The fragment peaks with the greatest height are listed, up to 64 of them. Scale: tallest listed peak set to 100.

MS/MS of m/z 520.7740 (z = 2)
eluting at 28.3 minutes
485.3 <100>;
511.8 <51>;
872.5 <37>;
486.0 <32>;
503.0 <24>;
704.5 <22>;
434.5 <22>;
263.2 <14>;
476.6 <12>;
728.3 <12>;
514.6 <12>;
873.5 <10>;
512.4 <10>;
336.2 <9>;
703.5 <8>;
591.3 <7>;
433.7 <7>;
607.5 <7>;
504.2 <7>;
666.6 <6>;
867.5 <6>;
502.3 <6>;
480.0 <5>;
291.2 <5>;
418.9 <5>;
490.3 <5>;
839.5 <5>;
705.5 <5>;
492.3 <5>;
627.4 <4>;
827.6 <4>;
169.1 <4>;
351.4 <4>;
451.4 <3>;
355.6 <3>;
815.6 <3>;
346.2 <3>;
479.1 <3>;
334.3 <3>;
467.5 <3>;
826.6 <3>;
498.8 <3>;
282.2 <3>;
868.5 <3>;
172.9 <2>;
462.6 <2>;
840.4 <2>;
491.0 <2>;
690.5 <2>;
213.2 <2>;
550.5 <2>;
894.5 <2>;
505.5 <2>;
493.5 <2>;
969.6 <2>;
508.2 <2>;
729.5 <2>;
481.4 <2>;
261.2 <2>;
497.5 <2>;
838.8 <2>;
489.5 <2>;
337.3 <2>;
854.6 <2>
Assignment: APGSTLYGFK (99%)
Formula: C49H73N11O14
Calculated mass: 1039.5338 Da
Precursor mass error: -0.4 ppm
Matched intensity: 47%
Backbone bonds with an ion: 8 of 9
Observed mass: 1039.533 Da
Order not shown by the fragments: G8-F9
Peak labels: {"169.1": "b2", "351.4": "y3", "476.6": "y9-H2O^2", "485.3": "y9^2", "511.8": "p-H2O^2", "514.6": "y4", "627.4": "y5", "690.5": "b7", "728.3": "y6", "815.6": "y7", "872.5": "y8", "873.5": "y8 isotope", "894.5": "b9", "969.6": "y9"}

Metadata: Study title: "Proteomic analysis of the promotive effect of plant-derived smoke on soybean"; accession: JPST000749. The sample: organism: Glycine max (soybean). Digestion protease: trypsin. What were the spectra measured on? LTQ Orbitrap. Expect fragment mass errors of up to 0.5 m/z.